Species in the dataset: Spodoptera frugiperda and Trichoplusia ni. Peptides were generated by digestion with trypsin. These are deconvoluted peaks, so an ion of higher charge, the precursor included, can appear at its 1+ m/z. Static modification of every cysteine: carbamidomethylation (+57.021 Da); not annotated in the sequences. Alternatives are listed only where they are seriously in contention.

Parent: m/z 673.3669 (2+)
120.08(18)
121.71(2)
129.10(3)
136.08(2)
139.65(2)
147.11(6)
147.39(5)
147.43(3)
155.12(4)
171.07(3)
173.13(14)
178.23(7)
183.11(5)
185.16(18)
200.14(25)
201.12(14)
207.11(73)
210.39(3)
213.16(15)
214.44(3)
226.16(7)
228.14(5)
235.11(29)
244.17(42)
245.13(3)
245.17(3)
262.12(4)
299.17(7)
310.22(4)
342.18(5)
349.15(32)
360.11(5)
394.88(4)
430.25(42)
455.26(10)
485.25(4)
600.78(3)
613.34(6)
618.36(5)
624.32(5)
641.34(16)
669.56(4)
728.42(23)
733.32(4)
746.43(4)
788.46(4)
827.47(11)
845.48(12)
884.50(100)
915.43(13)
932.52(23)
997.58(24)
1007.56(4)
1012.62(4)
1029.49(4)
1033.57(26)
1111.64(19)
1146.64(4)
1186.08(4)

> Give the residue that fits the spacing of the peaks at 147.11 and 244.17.
They sit 97.06 apart, and that matches proline (P) (residue mass 97.05).

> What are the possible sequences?
1. SFNIGVNALWPK: 0.99

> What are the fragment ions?
imm. F: 120.08
y1-H2O: 129.10
y1: 147.11
int NI-CO: 200.14
a2: 207.11
y2-H2O: 226.16
int NI: 228.14
b2: 235.11
y2: 244.17
int FN: 262.12
int NAL: 299.17
int GVNA: 342.18
b3: 349.15
y3: 430.25
int NALW: 485.25
y6: 728.42
y7: 827.47
y8: 884.50
y9: 997.58
y10: 1111.64